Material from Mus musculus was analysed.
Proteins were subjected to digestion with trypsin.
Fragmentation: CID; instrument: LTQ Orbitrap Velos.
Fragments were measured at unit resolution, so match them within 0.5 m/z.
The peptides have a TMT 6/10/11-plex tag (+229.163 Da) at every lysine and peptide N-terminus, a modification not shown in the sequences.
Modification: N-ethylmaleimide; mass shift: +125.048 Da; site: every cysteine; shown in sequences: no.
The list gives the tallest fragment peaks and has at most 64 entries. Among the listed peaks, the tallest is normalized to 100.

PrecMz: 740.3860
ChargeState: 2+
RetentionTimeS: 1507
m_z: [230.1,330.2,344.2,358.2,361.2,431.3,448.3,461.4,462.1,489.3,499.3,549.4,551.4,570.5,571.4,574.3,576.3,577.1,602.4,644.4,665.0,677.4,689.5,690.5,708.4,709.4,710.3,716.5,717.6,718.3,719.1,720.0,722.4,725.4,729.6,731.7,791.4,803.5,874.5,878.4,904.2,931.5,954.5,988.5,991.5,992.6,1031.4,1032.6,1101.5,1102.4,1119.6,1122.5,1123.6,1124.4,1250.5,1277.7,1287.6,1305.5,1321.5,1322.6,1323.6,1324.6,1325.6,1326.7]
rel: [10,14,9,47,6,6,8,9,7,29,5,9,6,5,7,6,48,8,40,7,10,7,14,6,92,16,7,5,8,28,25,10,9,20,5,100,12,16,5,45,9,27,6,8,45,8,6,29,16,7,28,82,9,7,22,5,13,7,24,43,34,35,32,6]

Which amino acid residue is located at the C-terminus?
The residue is arginine (R).

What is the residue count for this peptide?
Length: 10 residues.

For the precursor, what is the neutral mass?
By the relation M = (m/z − 1.00728) × 2, M is 1478.757 Da.

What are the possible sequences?
1) QMLSNQTSWR (high)

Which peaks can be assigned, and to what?
precursor-H2O²⁺: 731.7
y9: 1122.5
b1: 358.2
y7: 878.4
y8: 991.5
b3: 602.4
b7: 1032.6
b2: 489.3
b8: 1119.6
b6: 931.5
b8-H2O: 1101.5
b5: 803.5
b4: 689.5
a1: 330.2
b9-H2O: 1287.6
y6: 791.4
y2-NH3: 344.2
y9 13C: 1123.6
y4: 549.4
y8 13C: 992.6
y3: 448.3
b9: 1305.5
b8-H2O 13C: 1102.4
y5: 677.4
a3: 574.3
b4 13C: 690.5
y2: 361.2
a9: 1277.7